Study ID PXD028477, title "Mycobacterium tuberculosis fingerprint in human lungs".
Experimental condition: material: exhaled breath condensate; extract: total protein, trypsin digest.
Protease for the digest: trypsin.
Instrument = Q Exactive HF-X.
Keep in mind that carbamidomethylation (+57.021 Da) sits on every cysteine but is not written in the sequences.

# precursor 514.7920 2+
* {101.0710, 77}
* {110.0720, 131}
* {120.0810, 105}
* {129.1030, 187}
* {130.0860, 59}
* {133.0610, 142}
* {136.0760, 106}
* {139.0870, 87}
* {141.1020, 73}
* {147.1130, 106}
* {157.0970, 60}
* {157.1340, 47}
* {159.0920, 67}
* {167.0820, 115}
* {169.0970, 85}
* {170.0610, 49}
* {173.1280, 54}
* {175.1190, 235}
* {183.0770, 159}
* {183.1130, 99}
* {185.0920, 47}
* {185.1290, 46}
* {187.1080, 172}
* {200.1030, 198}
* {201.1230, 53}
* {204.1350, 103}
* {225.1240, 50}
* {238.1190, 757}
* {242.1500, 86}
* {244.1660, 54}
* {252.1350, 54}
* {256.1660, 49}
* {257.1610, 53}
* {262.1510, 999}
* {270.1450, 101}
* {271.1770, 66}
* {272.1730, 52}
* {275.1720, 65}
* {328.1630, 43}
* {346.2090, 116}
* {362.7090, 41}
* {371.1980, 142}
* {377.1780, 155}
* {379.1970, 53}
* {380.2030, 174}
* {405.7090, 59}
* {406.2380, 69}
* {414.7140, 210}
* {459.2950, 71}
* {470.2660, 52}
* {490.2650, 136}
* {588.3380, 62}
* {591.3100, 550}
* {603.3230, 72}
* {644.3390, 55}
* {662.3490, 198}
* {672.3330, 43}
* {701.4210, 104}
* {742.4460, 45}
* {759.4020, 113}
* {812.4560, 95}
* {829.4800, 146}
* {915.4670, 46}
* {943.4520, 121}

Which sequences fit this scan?
AQQLEIAAGK
Certainty: 99%
Lower-ranked matches: nothing close

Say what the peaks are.
* 101.0710 = imm. Q
* 129.1030 = y1-H2O
* 130.0860 = y1-NH3
* 147.1130 = y1
* 183.0770 = b2-NH3
* 187.1080 = y2-NH3
* 200.1030 = b2
* 204.1350 = y2
* 256.1660 = internal IAA
* 257.1610 = y3-H2O
* 275.1720 = y3
* 328.1630 = b3
* 346.2090 = y4
* 406.2380 = y8-H2O++
* 459.2950 = y5
* 470.2660 = y9-H2O++
* 588.3380 = y6
* 701.4210 = y7
* 812.4560 = y8-NH3
* 829.4800 = y8

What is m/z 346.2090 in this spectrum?
Identity of m/z 346.2090: y4 - the last 4 residues (AAGK), charge 1+.

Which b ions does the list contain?
b2 and b3.